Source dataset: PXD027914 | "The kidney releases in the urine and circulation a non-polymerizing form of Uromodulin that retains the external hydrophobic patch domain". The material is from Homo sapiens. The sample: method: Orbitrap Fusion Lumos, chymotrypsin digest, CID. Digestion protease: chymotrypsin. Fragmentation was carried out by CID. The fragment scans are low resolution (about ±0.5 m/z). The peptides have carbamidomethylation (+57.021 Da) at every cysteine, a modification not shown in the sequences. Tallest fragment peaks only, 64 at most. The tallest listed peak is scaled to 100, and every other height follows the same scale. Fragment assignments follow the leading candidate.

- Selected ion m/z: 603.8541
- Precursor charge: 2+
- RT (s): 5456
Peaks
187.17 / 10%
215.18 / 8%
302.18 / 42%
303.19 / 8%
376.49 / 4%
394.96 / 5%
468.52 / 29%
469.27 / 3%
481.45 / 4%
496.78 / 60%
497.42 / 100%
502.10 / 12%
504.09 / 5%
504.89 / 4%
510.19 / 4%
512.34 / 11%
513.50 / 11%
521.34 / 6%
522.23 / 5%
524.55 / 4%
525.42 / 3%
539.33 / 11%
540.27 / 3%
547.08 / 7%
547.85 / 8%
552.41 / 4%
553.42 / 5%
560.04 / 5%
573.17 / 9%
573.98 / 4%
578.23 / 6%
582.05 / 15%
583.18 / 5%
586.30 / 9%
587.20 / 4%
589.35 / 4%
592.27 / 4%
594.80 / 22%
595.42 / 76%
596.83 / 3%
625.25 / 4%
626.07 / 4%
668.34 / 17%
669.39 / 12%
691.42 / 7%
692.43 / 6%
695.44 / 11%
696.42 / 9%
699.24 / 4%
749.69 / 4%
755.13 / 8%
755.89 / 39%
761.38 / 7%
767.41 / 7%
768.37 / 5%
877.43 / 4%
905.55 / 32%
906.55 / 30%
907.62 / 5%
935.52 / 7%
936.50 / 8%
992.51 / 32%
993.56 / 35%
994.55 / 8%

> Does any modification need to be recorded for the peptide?
No, there is none to report.

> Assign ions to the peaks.
- 302.18: y2 +PW
- 512.34: y4 +PL
- 668.34: y5 +R
- 767.41: y6 +V
- 935.52: y8 +PA
- 468.52: y8(2+)
- 992.51: y9 +G
- 496.78: y9(2+)
- 553.42: y10(2+) +L
- 215.18: b2 +TL
- 539.33: b6
- 695.44: b7 +R
- 905.55: b9 +PL
- 502.10: b10(2+) +P
- 521.34: b6-H2O
- 187.17: a2
- 594.80: prec-H2O(2+)
- 540.27: b6 iso1

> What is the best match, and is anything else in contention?
TLGPAVRPLPW [99%]

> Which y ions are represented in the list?
y2, y4, y5, y6, y8, y9 and y10.

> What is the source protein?
Complement factor D (CFD, P00746), residues 125 to 135.

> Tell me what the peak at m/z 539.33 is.
The ion at m/z 539.33 is b6, corresponding to the first 6 residues (TLGPAV), charge 1+.